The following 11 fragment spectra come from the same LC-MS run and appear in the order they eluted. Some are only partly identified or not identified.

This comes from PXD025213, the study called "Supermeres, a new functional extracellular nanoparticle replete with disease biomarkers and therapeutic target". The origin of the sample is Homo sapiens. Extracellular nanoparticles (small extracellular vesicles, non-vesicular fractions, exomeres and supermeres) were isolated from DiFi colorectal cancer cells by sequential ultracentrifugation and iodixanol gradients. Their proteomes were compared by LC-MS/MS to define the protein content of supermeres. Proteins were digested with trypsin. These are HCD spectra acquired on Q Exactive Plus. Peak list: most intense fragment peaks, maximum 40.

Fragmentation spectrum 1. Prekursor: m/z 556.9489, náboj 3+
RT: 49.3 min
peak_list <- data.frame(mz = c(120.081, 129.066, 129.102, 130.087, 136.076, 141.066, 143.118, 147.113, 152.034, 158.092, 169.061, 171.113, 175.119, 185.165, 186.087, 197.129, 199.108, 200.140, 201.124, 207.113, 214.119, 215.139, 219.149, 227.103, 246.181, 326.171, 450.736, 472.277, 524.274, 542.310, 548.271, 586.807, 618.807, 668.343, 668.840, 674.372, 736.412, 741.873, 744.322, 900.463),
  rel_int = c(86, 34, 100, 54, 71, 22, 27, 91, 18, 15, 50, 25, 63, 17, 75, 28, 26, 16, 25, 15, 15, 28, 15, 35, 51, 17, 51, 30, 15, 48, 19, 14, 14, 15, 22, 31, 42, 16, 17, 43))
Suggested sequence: GQFVM(ox)EHHTLPEVK isolated at M+1
ID confidence: 90%
Mods: oxidation on M5 | Molecular formula: C74H114N20O22S | Cleavages seen: 6 of 13 | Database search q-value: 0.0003 | Species: Homo sapiens | Neutral mass: 1667.825 Da (M+1 peak)
Peak annotations: 147.113 (y1 +K) | 246.181 (y2 +V) | 472.277 (y4 +PE) | 618.807 (y10^2+) | 668.343 (y11^2+ +V) | 741.873 (y12^2+ +F) | 186.087 (b2 +GQ) | 129.102 (y1-18) | 130.087 (y1-17) | 586.807 (y10-64^2+) | 169.061 (b2-17) | 158.092 (a2) | 326.171 (PEV internal) | 120.081 (imm(F)) | 668.840 (y11^2+ isotope)

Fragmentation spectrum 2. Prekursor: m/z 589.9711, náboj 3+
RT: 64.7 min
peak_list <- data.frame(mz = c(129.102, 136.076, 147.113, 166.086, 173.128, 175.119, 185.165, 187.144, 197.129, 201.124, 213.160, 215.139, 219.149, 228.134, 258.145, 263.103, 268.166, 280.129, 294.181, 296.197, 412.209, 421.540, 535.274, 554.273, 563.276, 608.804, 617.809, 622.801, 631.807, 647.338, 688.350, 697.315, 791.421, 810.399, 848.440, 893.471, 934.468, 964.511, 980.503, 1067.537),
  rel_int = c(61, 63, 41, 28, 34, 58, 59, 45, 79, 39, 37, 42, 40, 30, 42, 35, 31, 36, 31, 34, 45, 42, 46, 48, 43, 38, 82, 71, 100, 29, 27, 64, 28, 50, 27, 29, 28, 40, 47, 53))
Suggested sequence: RPIM(ox)SNHTATHILNF
ID confidence: 85%
Mods: oxidation on M4 | Molecular formula: C77H122N24O22S | Cleavages seen: 5 of 14 | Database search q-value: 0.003 | Species: Homo sapiens | Neutral mass: 1766.891 Da
Peak annotations: 166.086 (y1 +F) | 280.129 (y2 +N) | 563.276 (b10^2+) | 631.807 (b11^2+ +H) | 688.350 (b12^2+ +I) | 263.103 (y2-17) | 175.119 (b3-18^2+) | 554.273 (b10-18^2+) | 622.801 (b11-18^2+)

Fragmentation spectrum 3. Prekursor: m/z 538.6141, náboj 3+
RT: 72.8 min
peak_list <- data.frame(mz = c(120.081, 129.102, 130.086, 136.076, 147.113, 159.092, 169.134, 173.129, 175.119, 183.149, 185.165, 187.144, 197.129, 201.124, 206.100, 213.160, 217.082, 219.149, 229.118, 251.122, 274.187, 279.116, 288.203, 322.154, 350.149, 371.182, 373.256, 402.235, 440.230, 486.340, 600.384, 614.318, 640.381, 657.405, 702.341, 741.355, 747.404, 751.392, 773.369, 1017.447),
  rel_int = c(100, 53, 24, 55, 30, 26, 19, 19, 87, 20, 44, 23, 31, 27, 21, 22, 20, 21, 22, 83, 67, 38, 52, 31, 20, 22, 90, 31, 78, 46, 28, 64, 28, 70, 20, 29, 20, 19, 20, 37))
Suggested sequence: (+26)-LYHVSDSEGNLVVR
ID confidence: 85%
Mods: an acetaldehyde adduct on the N-terminus | Cleavages seen: 8 of 13 | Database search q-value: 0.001 | Species: Homo sapiens | Neutral mass: 1612.820 Da
Peak annotations: 175.119 (y1 +R) | 274.187 (y2 +V) | 373.256 (y3 +V) | 486.340 (y4 +L) | 600.384 (y5 +N) | 657.405 (y6 +G) | 440.230 (b3 +(+26)-LYH) | 741.355 (b6 +VSD) | 371.182 (b6^2+) | 640.381 (y6-17) | 136.076 (imm(Y))

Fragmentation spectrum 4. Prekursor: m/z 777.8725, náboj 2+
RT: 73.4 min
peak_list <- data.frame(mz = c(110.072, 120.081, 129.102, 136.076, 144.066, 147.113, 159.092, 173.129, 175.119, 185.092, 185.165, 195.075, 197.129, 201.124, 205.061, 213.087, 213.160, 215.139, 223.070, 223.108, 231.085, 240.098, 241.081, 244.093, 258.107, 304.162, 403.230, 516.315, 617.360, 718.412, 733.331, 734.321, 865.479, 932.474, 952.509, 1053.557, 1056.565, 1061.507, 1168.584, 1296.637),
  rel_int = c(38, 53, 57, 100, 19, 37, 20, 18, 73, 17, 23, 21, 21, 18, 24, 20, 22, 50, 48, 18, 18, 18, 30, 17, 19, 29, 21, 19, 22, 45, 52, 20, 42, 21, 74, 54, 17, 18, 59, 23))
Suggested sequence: (ac)-ESQDTSFTTLVER
ID confidence: 80%
Neutral mass: 1553.730 Da
Peak annotations: 175.119 (y1 +R) | 304.162 (y2 +E) | 403.230 (y3 +V) | 516.315 (y4 +L) | 617.360 (y5 +T) | 718.412 (y6 +T) | 865.479 (y7 +F) | 952.509 (y8 +S) | 1053.557 (y9 +T) | 1168.584 (y10 +D) | 1296.637 (y11 +Q) | 241.081 (b2-18) | 144.066 (a1) | 185.165 (LV-28 internal) | 197.129 (TL-18 internal) | 213.160 (LV internal) | 215.139 (TL internal) | 244.093 (QD internal) | 120.081 (imm(F))

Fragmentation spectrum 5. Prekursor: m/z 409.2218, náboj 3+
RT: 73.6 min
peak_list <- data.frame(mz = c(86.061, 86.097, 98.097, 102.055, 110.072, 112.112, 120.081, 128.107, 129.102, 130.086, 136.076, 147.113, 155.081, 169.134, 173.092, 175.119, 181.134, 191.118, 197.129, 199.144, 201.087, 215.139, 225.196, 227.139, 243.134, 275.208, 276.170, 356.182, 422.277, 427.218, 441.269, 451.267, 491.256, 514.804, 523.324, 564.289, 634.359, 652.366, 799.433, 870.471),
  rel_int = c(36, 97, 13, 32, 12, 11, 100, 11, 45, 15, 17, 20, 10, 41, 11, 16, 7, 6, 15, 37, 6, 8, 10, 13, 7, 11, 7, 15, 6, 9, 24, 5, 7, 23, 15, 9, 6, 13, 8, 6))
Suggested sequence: (ac)-ALEAFETFKK
ID confidence: 85%
Mods: acetylation on the N-terminus | Molecular formula: C58H88N12O17 | Cleavages seen: 8 of 9 | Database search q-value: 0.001 | Species: Homo sapiens | Neutral mass: 1224.644 Da
Peak annotations: 147.113 (y1 +K) | 275.208 (y2 +K) | 422.277 (y3 +F) | 523.324 (y4 +T) | 652.366 (y5 +E) | 799.433 (y6 +F) | 870.471 (y7 +A) | 227.139 (b2 +(ac)-AL) | 356.182 (b3 +E) | 427.218 (b4 +A) | 129.102 (y1-18) | 130.086 (y1-17) | 634.359 (y5-18) | 491.256 (y8-18^2+) | 86.061 (a1) | 199.144 (a2) | 173.092 (EA-28 internal) | 201.087 (EA internal) | 215.139 (LE-28 internal) | 243.134 (LE internal) | 276.170 (FK internal) | 86.097 (imm(L/I)) | 102.055 (imm(E)) | 120.081 (imm(F))

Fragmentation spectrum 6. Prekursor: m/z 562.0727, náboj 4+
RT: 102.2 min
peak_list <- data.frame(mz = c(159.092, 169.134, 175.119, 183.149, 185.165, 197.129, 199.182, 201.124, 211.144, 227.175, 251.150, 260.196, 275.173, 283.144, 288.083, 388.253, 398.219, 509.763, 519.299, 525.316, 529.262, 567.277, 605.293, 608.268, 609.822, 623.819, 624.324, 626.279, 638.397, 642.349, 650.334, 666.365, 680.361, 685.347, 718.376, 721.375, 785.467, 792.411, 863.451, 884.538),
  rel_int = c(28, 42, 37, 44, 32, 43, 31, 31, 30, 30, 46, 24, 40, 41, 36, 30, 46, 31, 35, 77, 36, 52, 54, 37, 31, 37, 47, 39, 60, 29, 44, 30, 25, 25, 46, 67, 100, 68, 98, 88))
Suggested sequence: KVDFDIKGDDLIVFLHIQK isolated at M+2
ID confidence: 99%
Mods: none | Molecular formula: C105H167N25O29 | Cleavages seen: 11 of 18 | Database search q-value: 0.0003 | Species: Homo sapiens | Neutral mass: 2244.262 Da (M+2 peak)
Peak annotations: 275.173 (y2 +QK) | 388.253 (y3 +I) | 525.316 (y4 +H) | 638.397 (y5 +L) | 785.467 (y6 +F) | 884.538 (y7 +V) | 605.293 (b5) | 718.376 (b6 +I) | 509.763 (b9^2+ +KGD) | 567.277 (b10^2+ +D) | 623.819 (b11^2+ +L) | 680.361 (b12^2+ +I) | 211.144 (b2-17) | 199.182 (LI-28 internal) | 227.175 (LI internal) | 251.150 (LH internal) | 288.083 (GDD internal) | 398.219 (FLH internal) | 624.324 (b11^2+ isotope)

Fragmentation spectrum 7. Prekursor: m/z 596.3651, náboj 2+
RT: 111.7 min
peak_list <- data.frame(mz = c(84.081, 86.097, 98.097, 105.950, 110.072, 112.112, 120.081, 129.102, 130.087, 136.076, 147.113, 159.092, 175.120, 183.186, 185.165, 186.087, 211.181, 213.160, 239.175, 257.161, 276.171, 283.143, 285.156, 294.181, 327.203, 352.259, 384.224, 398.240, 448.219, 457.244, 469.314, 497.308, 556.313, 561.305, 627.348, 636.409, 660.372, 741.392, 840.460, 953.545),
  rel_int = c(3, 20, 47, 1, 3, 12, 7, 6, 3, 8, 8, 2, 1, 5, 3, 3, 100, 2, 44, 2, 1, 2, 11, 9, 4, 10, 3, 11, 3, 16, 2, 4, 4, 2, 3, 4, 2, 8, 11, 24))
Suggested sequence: (+26)-LVLVNAVYFK
ID confidence: 85%
Mods: an acetaldehyde adduct on the N-terminus | Cleavages seen: 8 of 9 | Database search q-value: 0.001 | Neutral mass: 1190.716 Da
Peak annotations: 147.113 (y1 +K) | 294.181 (y2 +F) | 457.244 (y3 +Y) | 556.313 (y4 +V) | 627.348 (y5 +A) | 741.392 (y6 +N) | 840.460 (y7 +V) | 953.545 (y8 +L) | 239.175 (b2 +(+26)-LV) | 352.259 (b3 +L) | 636.409 (b6 +VNA) | 129.102 (y1-18) | 130.087 (y1-17) | 276.171 (y2-18) | 112.112 (a1) | 211.181 (a2) | 185.165 (VL-28 internal) | 186.087 (NA internal) | 213.160 (VL internal) | 285.156 (VNA internal) | 327.203 (LVN internal) | 384.224 (VNAV internal) | 398.240 (LVNA internal) | 448.219 (NAVY internal) | 84.081 (imm(K-17)) | 86.097 (imm(L/I)) | 120.081 (imm(F)) | 136.076 (imm(Y))

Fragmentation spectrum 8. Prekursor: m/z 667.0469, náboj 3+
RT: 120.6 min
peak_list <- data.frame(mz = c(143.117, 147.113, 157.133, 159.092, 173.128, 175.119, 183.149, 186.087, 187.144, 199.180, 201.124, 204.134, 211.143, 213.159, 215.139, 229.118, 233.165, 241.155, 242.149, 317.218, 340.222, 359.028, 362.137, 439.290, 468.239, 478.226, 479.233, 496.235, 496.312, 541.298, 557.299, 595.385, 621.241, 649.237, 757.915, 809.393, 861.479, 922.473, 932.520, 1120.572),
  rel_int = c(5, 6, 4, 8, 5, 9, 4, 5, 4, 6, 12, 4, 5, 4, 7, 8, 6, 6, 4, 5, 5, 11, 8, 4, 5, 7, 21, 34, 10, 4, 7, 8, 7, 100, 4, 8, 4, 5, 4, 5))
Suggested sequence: (+26)-ITVVGVGQVGMAC(cam)AISILGK
ID confidence: 85%
Mods: an acetaldehyde adduct on the N-terminus and carbamidomethylation on C13 | Cleavages seen: 11 of 19 | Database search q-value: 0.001 | Species: Homo sapiens | Neutral mass: 1998.119 Da
Peak annotations: 147.113 (y1 +K) | 204.134 (y2 +G) | 317.218 (y3 +L) | 861.479 (y8) | 932.520 (y9 +A) | 1120.572 (y11 +GM) | 241.155 (b2 +(+26)-IT) | 340.222 (b3 +V) | 439.290 (b4 +V) | 496.312 (b5 +G) | 595.385 (b6 +V) | 213.159 (a2)

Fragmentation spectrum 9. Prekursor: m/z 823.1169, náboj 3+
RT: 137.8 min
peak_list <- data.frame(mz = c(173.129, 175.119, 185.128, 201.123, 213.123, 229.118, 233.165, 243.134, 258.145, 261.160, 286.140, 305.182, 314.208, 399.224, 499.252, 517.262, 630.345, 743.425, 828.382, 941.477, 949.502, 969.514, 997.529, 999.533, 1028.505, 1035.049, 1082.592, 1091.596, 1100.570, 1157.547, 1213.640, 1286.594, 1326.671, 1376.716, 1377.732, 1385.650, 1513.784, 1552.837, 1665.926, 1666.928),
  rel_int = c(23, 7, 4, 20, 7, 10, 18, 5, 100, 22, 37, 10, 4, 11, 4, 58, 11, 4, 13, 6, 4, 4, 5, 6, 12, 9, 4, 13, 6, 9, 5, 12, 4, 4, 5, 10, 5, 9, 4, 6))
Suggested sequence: (cam)-DILATNGVIHYIDELLIPDSAK
ID confidence: 35%
Neutral mass: 2466.329 Da
Peak annotations: 305.182 (y3 +SAK) | 517.262 (y5 +PD) | 630.345 (y6 +I) | 743.425 (y7 +L) | 1513.784 (y13) | 999.533 (y18^2+) | 1035.049 (y19^2+ +A) | 286.140 (b2 +(cam)-DI) | 399.224 (b3 +L) | 201.123 (y2-17) | 499.252 (y5-18) | 258.145 (a2) | 185.128 (LA internal) | 229.118 (ID internal) | 243.134 (EL internal)

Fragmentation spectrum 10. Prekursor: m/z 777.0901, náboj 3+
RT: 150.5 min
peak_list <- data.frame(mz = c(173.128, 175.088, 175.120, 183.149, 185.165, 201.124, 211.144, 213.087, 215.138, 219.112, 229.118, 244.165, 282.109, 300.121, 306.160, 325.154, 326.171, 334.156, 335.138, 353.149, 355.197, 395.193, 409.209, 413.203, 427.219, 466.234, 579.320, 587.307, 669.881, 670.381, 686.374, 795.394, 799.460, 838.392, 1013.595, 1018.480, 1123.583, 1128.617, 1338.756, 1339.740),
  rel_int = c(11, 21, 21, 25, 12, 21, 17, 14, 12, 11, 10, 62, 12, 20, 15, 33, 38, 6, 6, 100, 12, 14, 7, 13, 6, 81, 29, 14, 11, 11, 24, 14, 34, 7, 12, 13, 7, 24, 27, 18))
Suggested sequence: (ac)-YFILPDSLPLDTLLVDVEPK
ID confidence: 90%
Mods: acetylation on the N-terminus | Molecular formula: C111H173N21O33 | Cleavages seen: 10 of 19 | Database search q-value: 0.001 | Species: Homo sapiens | Neutral mass: 2328.248 Da
Peak annotations: 244.165 (y2 +PK) | 587.307 (y5 +DVE) | 686.374 (y6 +V) | 799.460 (y7 +L) | 1013.595 (y9 +TL) | 1128.617 (y10 +D) | 1338.756 (y12 +PL) | 669.881 (y12^2+) | 353.149 (b2 +(ac)-YF) | 466.234 (b3 +I) | 579.320 (b4 +L) | 355.197 (y3-18) | 335.138 (b2-18) | 325.154 (a2) | 173.128 (SL-28 internal) | 183.149 (LP-28 internal) | 201.124 (SL internal) | 211.144 (LP internal) | 213.087 (PD internal) | 215.138 (TL internal) | 229.118 (LD internal) | 282.109 (PDS-18 internal) | 300.121 (PDS internal) | 326.171 (LPD internal) | 413.203 (LPDS internal) | 427.219 (PLDT internal) | 670.381 (y12^2+ isotope)

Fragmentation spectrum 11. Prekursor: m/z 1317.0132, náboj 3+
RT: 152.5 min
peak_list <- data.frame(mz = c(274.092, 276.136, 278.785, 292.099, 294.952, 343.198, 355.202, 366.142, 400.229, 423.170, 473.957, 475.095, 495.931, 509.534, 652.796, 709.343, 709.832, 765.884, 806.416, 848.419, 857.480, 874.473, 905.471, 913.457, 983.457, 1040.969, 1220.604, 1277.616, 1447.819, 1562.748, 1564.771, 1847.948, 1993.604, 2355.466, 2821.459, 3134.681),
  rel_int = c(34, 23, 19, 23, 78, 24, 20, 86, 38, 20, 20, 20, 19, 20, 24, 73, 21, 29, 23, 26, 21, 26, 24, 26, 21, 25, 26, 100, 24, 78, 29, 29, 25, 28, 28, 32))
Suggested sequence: FQPNM(ox)TLEAAQGLLVEAVTAGILGDLGSGGNVDAC(cam)VITK isolated at M+3
ID confidence: 60%
Neutral mass: 3948.018 Da (M+3 peak)
Peak annotations: 806.416 (y7) | 905.471 (y8 +V) | 1220.604 (y12) | 1277.616 (y13 +G) | 1562.748 (y16 +GDL) | 276.136 (b2 +FQ) | 343.198 (AVTA internal)